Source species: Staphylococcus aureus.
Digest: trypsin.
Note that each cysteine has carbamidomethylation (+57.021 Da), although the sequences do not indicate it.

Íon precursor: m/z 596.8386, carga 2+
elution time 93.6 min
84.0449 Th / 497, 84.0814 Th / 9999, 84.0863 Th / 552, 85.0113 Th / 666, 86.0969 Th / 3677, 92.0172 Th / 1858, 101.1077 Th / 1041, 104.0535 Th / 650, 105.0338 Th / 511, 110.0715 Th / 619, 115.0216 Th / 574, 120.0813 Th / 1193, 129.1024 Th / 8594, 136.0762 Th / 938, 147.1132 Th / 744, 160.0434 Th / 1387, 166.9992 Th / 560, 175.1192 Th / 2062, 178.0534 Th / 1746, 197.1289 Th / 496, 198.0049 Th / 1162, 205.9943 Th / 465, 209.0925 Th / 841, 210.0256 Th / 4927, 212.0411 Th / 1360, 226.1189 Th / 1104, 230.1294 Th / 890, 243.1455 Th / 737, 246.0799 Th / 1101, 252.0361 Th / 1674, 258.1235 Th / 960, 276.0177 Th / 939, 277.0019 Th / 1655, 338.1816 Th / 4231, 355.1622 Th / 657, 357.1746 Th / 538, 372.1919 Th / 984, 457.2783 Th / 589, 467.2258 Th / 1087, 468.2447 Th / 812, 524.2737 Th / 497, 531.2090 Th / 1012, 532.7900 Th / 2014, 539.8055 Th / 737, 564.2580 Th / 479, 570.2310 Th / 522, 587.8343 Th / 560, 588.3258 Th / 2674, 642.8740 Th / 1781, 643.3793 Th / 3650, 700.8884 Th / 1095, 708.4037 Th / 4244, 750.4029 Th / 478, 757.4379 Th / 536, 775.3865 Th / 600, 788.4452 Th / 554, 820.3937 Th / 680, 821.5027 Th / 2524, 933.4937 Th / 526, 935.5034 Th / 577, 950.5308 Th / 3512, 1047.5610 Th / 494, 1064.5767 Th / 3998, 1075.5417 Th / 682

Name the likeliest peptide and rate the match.
KNEIIKEYR
Probability: 99%

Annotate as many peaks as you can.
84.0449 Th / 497 imm E-H2O, 84.0814 Th / 9999 imm K-NH3, 84.0863 Th / 552 n/a, 85.0113 Th / 666 n/a, 86.0969 Th / 3677 imm L/I, 92.0172 Th / 1858 n/a, 101.1077 Th / 1041 a1, 104.0535 Th / 650 n/a, 105.0338 Th / 511 n/a, 110.0715 Th / 619 n/a, 115.0216 Th / 574 n/a, 120.0813 Th / 1193 n/a, 129.1024 Th / 8594 n/a, 136.0762 Th / 938 imm Y, 147.1132 Th / 744 n/a, 160.0434 Th / 1387 n/a, 166.9992 Th / 560 n/a, 175.1192 Th / 2062 y1, 178.0534 Th / 1746 n/a, 197.1289 Th / 496 n/a, 198.0049 Th / 1162 n/a, 205.9943 Th / 465 n/a, 209.0925 Th / 841 n/a, 210.0256 Th / 4927 n/a, 212.0411 Th / 1360 n/a, 226.1189 Th / 1104 b2-NH3, 230.1294 Th / 890 n/a, 243.1455 Th / 737 b2, 246.0799 Th / 1101 n/a, 252.0361 Th / 1674 n/a, 258.1235 Th / 960 n/a, 276.0177 Th / 939 n/a, 277.0019 Th / 1655 n/a, 338.1816 Th / 4231 y2, 355.1622 Th / 657 b3-NH3, 357.1746 Th / 538 internal-NEI, 372.1919 Th / 984 b3, 457.2783 Th / 589 n/a, 467.2258 Th / 1087 y3, 468.2447 Th / 812 b4-NH3, 524.2737 Th / 497 y8-NH3^2, 531.2090 Th / 1012 n/a, 532.7900 Th / 2014 y8^2, 539.8055 Th / 737 n/a, 564.2580 Th / 479 n/a, 570.2310 Th / 522 n/a, 587.8343 Th / 560 p-H2O^2, 588.3258 Th / 2674 p-NH3^2, 642.8740 Th / 1781 n/a, 643.3793 Th / 3650 n/a, 700.8884 Th / 1095 n/a, 708.4037 Th / 4244 y5, 750.4029 Th / 478 n/a, 757.4379 Th / 536 n/a, 775.3865 Th / 600 n/a, 788.4452 Th / 554 n/a, 820.3937 Th / 680 n/a, 821.5027 Th / 2524 n/a, 933.4937 Th / 526 n/a, 935.5034 Th / 577 n/a, 950.5308 Th / 3512 y7, 1047.5610 Th / 494 n/a, 1064.5767 Th / 3998 y8, 1075.5417 Th / 682 n/a

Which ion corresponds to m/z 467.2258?
Peak at m/z 467.2258, assigned y3: the last 3 residues (EYR), charge 1+.